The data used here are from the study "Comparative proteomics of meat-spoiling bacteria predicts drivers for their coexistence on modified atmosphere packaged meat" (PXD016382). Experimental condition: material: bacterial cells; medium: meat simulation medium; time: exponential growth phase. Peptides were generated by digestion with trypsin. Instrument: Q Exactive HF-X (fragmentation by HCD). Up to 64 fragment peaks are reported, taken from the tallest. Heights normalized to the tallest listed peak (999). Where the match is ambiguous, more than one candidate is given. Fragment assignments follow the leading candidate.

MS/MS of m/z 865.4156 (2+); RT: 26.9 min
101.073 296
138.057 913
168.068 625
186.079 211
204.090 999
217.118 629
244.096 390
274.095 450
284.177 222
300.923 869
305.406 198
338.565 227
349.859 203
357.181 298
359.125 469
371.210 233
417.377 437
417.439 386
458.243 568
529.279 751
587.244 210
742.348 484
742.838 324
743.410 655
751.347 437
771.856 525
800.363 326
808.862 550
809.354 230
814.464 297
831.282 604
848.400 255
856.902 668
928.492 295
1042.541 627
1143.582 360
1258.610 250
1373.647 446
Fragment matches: 101.073 is imm Q, 244.096 is int DQ, 284.177 is y2, 357.181 is b3, 359.125 is int DQD, 371.210 is y3, 458.243 is y4, 529.279 is y5, 587.244 is b5, 742.348 is y14-18^2, 742.838 is y14-17^2, 743.410 is y7, 751.347 is y14^2, 800.363 is y15-17^2, 808.862 is y15^2, 814.464 is y8, 856.902 is precursor-17^2, 928.492 is y9, 1042.541 is y10, 1143.582 is y11, 1258.610 is y12, 1373.647 is y13
Call: IDQDDTNNATLASSHK - very high, 99%
Molecular formula: C69H112N22O30
Calculated mass: 1728.7915 Da
Matched intensity: 54%
Protein: Conjugal transfer protein (KIJ12_01795, A0A9Q3SXJ9)
Taxon: Leuconostoc gasicomitatum